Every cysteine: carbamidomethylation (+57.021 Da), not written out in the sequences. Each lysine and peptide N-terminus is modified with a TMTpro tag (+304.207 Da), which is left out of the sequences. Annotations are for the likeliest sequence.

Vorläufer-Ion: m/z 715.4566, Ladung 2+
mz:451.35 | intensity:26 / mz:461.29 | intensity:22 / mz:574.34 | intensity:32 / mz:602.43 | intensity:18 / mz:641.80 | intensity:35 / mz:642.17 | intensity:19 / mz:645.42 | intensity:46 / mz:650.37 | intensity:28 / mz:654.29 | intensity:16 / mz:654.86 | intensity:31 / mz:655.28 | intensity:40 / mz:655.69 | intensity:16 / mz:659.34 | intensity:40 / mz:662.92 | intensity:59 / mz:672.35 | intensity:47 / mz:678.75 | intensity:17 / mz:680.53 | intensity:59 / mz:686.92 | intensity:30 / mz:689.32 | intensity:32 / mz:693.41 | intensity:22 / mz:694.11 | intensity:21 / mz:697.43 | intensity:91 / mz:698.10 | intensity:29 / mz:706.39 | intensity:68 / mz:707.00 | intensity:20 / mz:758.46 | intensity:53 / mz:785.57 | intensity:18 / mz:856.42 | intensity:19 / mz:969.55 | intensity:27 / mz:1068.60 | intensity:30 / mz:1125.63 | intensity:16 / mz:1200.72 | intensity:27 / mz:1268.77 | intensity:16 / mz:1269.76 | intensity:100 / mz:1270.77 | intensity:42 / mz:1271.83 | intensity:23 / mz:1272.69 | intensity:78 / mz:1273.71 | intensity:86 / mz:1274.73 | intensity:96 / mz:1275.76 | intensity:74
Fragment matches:
y6 672.35
y7 +L 785.57
y8 +A 856.42
y9 +L 969.55
y10 +V 1068.60
b2 +GV 461.29
b3 +L 574.34
b4 +A 645.42
b5 +L 758.46
y6-H2O 654.29
prec-H2O 2+ 706.39
Best hit: GVLALPVSTLR
P(correct): 99%
Close rivals: nothing close
Modifications: only the fixed ones; Elemental formula: C59[13C]7H117N15[15N]2O17; Calculated mass: 1428.8989 Da; Mass error: -0.2 ppm; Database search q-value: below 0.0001; Protein: AB hydrolase-1 domain-containing protein (KY5_7690c, A0A291QMC4); Residues: 126-136; Species: Streptomyces formicae; Neutral mass: 1428.899 Da; Order taken from the database: P6-R11

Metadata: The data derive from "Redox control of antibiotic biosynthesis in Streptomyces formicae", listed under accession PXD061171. This one is from Streptomyces formicae. Sample details: material: whole-cell biomass; medium: SFM agar; time: 5 days growth. Proteins were cut into peptides with trypsin. Fragmentation: CID; instrument: Orbitrap Eclipse. Fragment tolerance: 0.5 m/z.